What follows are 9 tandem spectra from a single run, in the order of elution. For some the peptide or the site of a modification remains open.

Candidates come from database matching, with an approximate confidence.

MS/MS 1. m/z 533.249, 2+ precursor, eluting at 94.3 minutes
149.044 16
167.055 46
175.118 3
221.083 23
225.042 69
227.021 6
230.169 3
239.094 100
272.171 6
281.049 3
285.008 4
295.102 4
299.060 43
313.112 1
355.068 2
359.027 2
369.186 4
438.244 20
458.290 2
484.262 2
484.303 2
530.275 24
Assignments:
  530.275 b4
  438.244 y4-H3PO4
  272.171 y2
  230.169 intact tag
  175.118 y1
  484.262 precursor-H3PO4^2+
Candidates, best first:
1. (tmt)-GGADPS(ph)PR, 90%
Formula: C38[13C]4H70N12[15N]O17P
Source protein: Protein kinase domain-containing protein (CHLRE_10g434500v5, A0A2K3DA31)
Stretches of unproven order: G1-D4, P5-S6

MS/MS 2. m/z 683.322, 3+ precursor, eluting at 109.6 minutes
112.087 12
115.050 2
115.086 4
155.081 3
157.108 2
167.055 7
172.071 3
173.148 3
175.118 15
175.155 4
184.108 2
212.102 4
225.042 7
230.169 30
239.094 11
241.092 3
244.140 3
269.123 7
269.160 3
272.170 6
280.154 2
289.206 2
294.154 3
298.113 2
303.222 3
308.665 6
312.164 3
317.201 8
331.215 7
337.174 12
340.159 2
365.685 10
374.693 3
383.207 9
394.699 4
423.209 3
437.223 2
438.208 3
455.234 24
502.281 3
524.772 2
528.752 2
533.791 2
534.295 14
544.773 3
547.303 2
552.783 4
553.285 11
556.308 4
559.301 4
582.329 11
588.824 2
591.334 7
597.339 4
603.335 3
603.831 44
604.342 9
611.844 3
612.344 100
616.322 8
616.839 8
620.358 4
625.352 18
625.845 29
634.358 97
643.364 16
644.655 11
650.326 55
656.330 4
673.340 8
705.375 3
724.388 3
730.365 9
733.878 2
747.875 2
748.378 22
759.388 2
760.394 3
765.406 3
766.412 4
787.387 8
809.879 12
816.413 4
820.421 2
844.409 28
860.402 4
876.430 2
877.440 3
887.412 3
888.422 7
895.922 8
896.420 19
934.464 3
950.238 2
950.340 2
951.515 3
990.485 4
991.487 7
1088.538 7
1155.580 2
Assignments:
  230.169 intact tag
  175.118 y1
  337.174 y6^2+
  112.087 imm(R-NH3)
  365.685 y7^2+
  730.365 y7
  616.322 y5
  673.340 y6
  331.215 y2
  308.665 y5^2+
  559.301 y4
  280.154 y4^2+
  157.108 y1-H2O
Candidates, best first:
1. (tmt)-M(ox)GSENGSGGGAAPGGGNNRR, 90%
Formula: C75[13C]4H131N30[15N]O31S
Source protein: Uncharacterized protein (CHLRE_12g512450v5, A0A2K3D2G8)
Stretches of unproven order: M1-P13

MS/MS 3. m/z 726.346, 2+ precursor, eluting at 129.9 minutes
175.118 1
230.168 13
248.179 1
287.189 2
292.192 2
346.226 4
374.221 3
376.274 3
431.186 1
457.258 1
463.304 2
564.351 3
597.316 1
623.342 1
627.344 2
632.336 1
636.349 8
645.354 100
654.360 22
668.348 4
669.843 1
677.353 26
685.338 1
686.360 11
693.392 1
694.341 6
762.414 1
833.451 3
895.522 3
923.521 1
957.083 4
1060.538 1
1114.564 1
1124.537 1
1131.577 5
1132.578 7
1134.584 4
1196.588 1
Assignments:
  677.353 precursor-H3PO4^2+
  230.168 intact tag
  694.341 precursor-CH4SO^2+
  346.226 a2
  564.351 y3
  833.451 y6-H3PO4
  376.274 y1
  374.221 b2
  463.304 y2
  287.189 b1
  693.392 y4
  457.258 b3-CH4SO
  762.414 y5-H3PO4
Candidates, best first:
1. (tmt)-GSM(ox)AS(ph)ETSK(tmt), 99%
Formula: C50[13C]8H101N12[15N]2O24PS
Source protein: Fungal lipase-type domain-containing protein (CHLRE_09g390615v5, A0A2K3DE56)
Stretches of unproven order: M3-S5

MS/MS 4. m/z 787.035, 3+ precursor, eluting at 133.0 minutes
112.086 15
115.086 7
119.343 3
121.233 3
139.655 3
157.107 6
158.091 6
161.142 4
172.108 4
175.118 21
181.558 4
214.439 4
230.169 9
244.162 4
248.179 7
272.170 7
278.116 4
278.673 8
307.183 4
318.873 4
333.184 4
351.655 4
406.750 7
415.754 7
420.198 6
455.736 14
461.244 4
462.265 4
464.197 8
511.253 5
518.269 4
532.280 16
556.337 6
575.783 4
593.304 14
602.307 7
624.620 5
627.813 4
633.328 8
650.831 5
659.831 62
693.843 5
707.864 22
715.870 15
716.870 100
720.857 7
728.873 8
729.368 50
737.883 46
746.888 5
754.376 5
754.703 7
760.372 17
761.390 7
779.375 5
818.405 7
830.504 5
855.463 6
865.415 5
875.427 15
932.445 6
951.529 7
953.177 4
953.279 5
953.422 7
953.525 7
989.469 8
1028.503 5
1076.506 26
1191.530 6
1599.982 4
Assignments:
  1076.506 y14
  175.118 y1
  532.280 y6
  875.427 y11
  112.086 imm(R-NH3)
  593.304 b10-H3PO4^2+
  230.169 intact tag
  989.469 y13
  633.328 y7
  278.673 b3-H3PO4^2+
  818.405 y10
  761.390 y9
  932.445 y12
  420.198 b6^2+
  157.107 y1-H2O
  158.091 y1-NH3
  556.337 b3-H3PO4
  1191.530 y15
  865.415 b18-H3PO4^2+
  693.843 b13-H3PO4^2+
  754.376 precursor-H3PO4^3+
  511.253 b8-H2O^2+
  779.375 b16-H3PO4^2+
  307.183 b4-H3PO4^2+
  461.244 y5
  333.184 y3
  244.162 b2^2+
Candidates, best first:
1. (tmt)-TRS(ph)GAGVTEDSGGGGGATAGASAR, 80%
2. (tmt)-T(ph)RSGAGVTEDSGGGGGATAGASAR, 15%
Source protein: EF-hand domain-containing protein (CHLRE_09g413950v5, A0A2K3DFU4)

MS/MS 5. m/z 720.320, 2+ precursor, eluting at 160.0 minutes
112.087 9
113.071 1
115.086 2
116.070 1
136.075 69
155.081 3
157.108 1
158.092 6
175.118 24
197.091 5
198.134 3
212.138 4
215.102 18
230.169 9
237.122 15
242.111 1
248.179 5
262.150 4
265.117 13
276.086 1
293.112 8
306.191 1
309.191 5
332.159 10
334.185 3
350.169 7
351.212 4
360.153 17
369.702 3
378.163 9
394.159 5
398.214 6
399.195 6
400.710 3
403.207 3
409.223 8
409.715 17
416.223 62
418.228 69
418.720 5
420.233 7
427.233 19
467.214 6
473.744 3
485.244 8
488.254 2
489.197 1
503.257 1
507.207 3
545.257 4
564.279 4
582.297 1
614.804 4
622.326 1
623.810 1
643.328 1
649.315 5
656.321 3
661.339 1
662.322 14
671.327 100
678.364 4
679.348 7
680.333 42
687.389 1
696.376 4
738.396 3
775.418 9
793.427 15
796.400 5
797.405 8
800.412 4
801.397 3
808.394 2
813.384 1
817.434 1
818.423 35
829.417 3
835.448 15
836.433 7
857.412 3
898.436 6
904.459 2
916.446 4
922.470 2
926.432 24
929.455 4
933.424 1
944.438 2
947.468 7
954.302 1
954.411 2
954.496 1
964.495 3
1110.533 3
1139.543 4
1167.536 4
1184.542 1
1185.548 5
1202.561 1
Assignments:
  671.327 precursor-H3PO4^2+
  136.075 imm(Y)
  418.228 y8-H3PO4^2+
  416.223 y4
  175.118 y1
  926.432 b8-H3PO4
  215.102 b2
  360.153 b3-H2O
  237.122 int. TY-CO
  835.448 y8-H3PO4
  265.117 int. TY
  112.087 imm(R-NH3)
  378.163 b3
  485.244 y5-H3PO4
  293.112 int. YE
  350.169 a3
  467.214 y8^2+
  398.214 y4-H2O
  399.195 y4-NH3
  158.092 y1-NH3
  197.091 b2-H2O
  394.159 int. TYE
  614.804 y11-H3PO4^2+
  1167.536 b11-H3PO4
  351.212 int. PPR
  262.150 y2
  564.279 y10-H3PO4^2+
  829.417 a7
  857.412 b7
  369.702 y7-H3PO4^2+
  155.081 int. PG
  507.207 b4
  738.396 y7-H3PO4
  964.495 y9-H3PO4
  157.108 y1-H2O
  489.197 b4-H2O
  242.111 int. PGS
  933.424 y8
Candidates, best first:
1. (ac)-ATYEPPRS(ph)PGSR, 99%
Formula: C58H91N18O23P
Source protein: EF-hand domain-containing protein (CHLRE_01g051050v5, A8HNF2)
Stretches of unproven order: A1-T2, P5-R7, P9-G10

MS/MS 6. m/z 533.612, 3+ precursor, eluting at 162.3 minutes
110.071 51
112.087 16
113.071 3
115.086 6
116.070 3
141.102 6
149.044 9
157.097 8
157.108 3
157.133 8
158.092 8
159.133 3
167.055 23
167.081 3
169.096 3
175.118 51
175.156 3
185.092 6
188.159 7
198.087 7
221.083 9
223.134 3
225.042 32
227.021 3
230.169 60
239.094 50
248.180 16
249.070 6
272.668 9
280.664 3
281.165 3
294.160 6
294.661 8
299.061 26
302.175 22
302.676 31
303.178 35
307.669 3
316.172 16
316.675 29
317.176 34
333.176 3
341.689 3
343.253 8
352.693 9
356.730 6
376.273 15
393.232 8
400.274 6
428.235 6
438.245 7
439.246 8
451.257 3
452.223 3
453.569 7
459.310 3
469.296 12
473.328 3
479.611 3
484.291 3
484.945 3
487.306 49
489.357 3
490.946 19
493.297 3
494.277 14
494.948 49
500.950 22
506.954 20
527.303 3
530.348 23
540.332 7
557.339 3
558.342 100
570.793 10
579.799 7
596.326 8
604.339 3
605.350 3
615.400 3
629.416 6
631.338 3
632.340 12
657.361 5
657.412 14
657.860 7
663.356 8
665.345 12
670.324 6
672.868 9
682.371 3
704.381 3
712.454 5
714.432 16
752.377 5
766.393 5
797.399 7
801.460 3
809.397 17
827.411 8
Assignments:
  558.342 b4
  230.169 intact tag
  175.118 y1
  487.306 b3
  530.348 a4
  500.950 precursor-H3PO4^3+
  714.432 b6
  112.087 imm(R-NH3)
  657.412 b5
  469.296 b3-H2O
  272.668 y4^2+
  343.253 b1
  158.092 y1-NH3
  540.332 b4-H2O
  579.799 y12-H3PO4^2+
  629.416 a5
  400.274 b2
  428.235 y3-NH3
  459.310 a3
  223.134 y3^2+
  801.460 b7
  157.108 y1-H2O
  527.303 y4-NH3
Candidates, best first:
1. (tmt)-LGSAVGSSS(ph)VNRR, 60%
2. (tmt)-LGSAVGSS(ph)SVNRR, 35%
3. (tmt)-LGSAVGS(ph)SSVNRR, 5%
Source protein: EF-hand domain-containing protein (CHLRE_03g144607v5, A0A2K3DV58)

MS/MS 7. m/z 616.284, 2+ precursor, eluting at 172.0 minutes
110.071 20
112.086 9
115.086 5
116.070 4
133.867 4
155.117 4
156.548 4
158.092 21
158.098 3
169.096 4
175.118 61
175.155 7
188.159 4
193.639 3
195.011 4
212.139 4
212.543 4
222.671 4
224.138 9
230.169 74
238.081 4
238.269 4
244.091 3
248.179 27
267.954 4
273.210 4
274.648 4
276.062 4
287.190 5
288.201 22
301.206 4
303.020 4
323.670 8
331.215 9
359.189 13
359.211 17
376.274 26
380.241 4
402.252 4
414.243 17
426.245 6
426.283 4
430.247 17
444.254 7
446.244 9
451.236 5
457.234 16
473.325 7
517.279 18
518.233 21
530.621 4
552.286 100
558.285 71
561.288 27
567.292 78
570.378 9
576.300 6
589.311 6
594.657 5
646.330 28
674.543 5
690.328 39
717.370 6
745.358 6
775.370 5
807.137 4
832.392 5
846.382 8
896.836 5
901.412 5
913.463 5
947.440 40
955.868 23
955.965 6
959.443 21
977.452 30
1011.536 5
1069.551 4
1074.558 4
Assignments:
  567.292 precursor-H3PO4^2+
  230.169 intact tag
  175.118 y1
  690.328 b4
  561.288 b3
  288.201 y2
  158.092 y1-NH3
  430.247 b2
  359.211 b1
  331.215 a1
  112.086 imm(R-NH3)
  846.382 b6-H3PO4
  444.254 y4-H3PO4
  775.370 y7-H3PO4
  402.252 a2
Candidates, best first:
1. (tmt)-EAMESS(ph)IR, 75%
2. (tmt)-EAMES(ph)SIR, 25%
Source protein: Tektin (CHLREDRAFT_24358, A8J8F6)

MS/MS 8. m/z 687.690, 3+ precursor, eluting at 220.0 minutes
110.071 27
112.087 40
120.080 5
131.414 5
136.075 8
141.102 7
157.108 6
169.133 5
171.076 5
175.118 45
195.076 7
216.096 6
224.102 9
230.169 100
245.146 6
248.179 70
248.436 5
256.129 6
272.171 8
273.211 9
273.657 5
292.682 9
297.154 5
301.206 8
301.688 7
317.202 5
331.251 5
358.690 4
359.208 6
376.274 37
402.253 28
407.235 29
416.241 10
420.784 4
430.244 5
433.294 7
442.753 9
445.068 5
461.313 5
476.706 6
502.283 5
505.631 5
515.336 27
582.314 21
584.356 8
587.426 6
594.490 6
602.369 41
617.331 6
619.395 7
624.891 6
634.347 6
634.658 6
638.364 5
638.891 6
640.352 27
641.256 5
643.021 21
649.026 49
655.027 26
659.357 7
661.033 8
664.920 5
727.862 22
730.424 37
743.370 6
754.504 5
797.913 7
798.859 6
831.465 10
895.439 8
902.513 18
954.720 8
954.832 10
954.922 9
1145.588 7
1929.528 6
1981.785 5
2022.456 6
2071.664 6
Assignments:
  230.169 intact tag
  175.118 y1
  602.369 b4
  112.087 imm(R-NH3)
  730.424 b5
  402.253 b2
  515.336 b3
  655.027 precursor-H3PO4^3+
  902.513 b7
  831.465 b6
  273.211 a1
  584.356 b4-H2O
  301.206 b1
  659.357 y6-H3PO4
  617.331 y12-H3PO4^2+
  245.146 y4^2+
  157.108 y1-H2O
Candidates, best first:
1. (tmt)-ATLSQTATSLTS(ph)TTGRR, 35%
2. (tmt)-ATLSQTATSLTST(ph)TGRR, 35%
3. (tmt)-ATLSQTATSLTSTT(ph)GRR, 10%
4. (tmt)-ATLSQTATS(ph)LTSTTGRR, 10%
Source protein: Calponin-homology (CH) domain-containing protein (CHLRE_10g418150v5, A0A2K3D8Z6)

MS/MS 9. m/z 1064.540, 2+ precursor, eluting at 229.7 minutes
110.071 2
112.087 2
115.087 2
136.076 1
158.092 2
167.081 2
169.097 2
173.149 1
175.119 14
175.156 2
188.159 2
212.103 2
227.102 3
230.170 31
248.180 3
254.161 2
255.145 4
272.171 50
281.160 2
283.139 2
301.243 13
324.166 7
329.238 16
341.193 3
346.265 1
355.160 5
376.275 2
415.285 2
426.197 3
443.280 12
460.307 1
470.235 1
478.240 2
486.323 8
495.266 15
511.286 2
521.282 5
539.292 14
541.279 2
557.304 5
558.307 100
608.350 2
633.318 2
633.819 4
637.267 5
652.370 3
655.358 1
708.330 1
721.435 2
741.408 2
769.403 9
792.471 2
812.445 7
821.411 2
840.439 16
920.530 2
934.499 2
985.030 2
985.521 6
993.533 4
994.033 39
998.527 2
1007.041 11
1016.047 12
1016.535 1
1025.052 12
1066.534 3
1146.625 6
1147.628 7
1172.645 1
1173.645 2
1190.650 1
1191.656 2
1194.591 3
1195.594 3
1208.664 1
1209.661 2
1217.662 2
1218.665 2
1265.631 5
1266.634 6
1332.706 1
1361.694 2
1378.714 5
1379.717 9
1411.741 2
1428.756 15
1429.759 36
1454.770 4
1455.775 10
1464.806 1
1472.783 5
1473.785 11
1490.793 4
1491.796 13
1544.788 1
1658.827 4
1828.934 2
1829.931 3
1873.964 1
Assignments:
  558.307 b3
  272.171 y2
  230.170 intact tag
  329.238 b1
  840.439 b6
  539.292 y5-H3PO4
  175.119 y1
  301.243 a1
  1491.796 b12
  443.280 b2
  1473.785 b12-H2O
  769.403 b5
  812.445 a6
  1266.634 b10 isotope
  355.160 int. PEQ
  637.267 y5
  1378.714 b11
  1472.783 y14-H3PO4
  1265.631 b10
  255.145 y2-NH3
  426.197 int. APEQ
  652.370 y6-H3PO4
  341.193 y3-H3PO4
  1195.594 b9 isotope
  1066.534 b8
  227.102 int. PE
  1194.591 b9
  112.087 imm(R-NH3)
  741.408 a5
  415.285 a2
  283.139 int. PNA
  212.103 int. PN
  158.092 y1-NH3
  169.097 int. AP
  254.161 y2-H2O
  541.279 b3-NH3
  1361.694 b11-NH3
  1190.650 y11-H3PO4
  655.358 b4
Candidates, best first:
1. (tmt)-VNDPNAPEQALIPTS(ph)PR, 98%
Formula: C86[13C]4H148N24[15N]O32P
Source protein: Flagellar associated protein (CHLRE_03g171900v5, A0A2K3DX53)
Stretches of unproven order: P7-E8, P13-S15

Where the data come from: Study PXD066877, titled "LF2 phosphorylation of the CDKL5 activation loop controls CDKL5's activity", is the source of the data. Sample source (organism): Chlamydomonas reinhardtii. The sample: method: TMT 6-plex, Q Exactive Plus. Cleaved with trypsin. Dissociation method: HCD.